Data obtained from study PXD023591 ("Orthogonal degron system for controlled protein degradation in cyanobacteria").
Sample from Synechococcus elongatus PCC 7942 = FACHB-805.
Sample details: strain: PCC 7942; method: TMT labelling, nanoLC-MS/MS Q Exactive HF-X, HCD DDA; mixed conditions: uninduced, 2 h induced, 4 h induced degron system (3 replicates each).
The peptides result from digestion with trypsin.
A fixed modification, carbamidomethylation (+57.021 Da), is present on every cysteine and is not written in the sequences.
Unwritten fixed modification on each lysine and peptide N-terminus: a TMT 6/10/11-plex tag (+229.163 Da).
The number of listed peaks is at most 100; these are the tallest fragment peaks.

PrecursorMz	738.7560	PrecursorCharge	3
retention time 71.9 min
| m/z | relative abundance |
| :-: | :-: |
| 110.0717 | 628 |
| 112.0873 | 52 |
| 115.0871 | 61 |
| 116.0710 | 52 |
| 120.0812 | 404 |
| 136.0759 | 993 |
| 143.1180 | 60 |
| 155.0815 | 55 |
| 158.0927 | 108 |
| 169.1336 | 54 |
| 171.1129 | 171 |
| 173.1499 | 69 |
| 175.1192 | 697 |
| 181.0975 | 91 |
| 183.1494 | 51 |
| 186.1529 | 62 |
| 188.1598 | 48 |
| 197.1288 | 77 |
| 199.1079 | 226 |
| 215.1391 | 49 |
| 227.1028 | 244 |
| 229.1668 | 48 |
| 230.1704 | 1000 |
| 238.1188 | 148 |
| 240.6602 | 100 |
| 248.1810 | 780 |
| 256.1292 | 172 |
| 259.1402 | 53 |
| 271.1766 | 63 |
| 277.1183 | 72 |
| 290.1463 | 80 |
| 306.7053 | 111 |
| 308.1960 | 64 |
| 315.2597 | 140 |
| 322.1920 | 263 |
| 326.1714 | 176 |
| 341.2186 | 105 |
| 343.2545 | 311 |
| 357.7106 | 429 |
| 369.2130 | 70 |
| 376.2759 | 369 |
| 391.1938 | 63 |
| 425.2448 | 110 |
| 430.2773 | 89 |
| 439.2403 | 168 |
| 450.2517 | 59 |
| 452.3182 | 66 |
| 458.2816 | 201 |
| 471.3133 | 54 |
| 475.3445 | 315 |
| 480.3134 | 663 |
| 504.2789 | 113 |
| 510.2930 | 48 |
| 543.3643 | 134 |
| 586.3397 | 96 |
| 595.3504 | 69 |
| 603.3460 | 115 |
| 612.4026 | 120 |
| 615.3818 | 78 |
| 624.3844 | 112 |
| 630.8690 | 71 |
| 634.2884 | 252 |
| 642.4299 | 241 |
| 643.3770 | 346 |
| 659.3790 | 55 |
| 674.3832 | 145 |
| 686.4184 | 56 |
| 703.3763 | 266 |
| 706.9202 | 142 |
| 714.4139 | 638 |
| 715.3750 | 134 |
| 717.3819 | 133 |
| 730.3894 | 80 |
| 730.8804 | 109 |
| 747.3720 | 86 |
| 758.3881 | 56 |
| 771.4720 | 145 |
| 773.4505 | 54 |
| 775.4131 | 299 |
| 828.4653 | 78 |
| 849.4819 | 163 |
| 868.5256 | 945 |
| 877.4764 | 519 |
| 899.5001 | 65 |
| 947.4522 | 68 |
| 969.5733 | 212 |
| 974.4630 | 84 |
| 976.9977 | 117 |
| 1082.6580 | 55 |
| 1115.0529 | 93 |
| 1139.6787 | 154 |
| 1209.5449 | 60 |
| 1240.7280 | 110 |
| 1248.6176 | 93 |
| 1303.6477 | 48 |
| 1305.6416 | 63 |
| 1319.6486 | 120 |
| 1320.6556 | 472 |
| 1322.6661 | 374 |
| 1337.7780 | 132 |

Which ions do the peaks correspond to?
| m/z | ion |
|---|---|
| 175.1192 | y1+ |
| 430.2773 | y4+ |
| 543.3643 | y5+ |
| 642.4299 | y6+ |
| 771.4720 | y7+ |
| 868.5256 | y8+ |
| 969.5733 | y9+ |
| 1082.6580 | y10+ |
| 1139.6787 | y11+ |
| 1240.7280 | y12+ |
| 1337.7780 | y13+ |
| 343.2545 | b1+ |
| 480.3134 | b2+ |
| 240.6602 | b2++ |
| 643.3770 | b3+ |
| 322.1920 | b3++ |
| 714.4139 | b4+ |
| 357.7106 | b4++ |
| 877.4764 | b5+ |
| 439.2403 | b5++ |
| 158.0927 | y1-NH3+ |
| 271.1766 | y2-NH3+ |
| 315.2597 | a1+ |
| 452.3182 | a2+ |
| 615.3818 | a3+ |
| 686.4184 | a4+ |
| 849.4819 | a5+ |
| 143.1180 | int(GL-CO) |
| 171.1129 | int(GL) |
| 181.0975 | int(PT-H2O) |
| 197.1288 | int(LT-H2O) |
| 199.1079 | int(PT) |
| 215.1391 | int(LT) |
| 227.1028 | int(PE) |
| 238.1188 | int(PTG-H2O) |
| 256.1292 | int(PTG) |
| 326.1714 | int(PEV) |
| 369.2130 | int(PTGL) |
| 510.2930 | int(PEVIA) |
| 110.0717 | immonium H |
| 112.0873 | immonium R-NH3 |
| 136.0759 | immonium Y |
| 230.1704 | cleaved tag |

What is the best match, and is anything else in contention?
- IHYAYPTGLTPEVIAAIR	0.99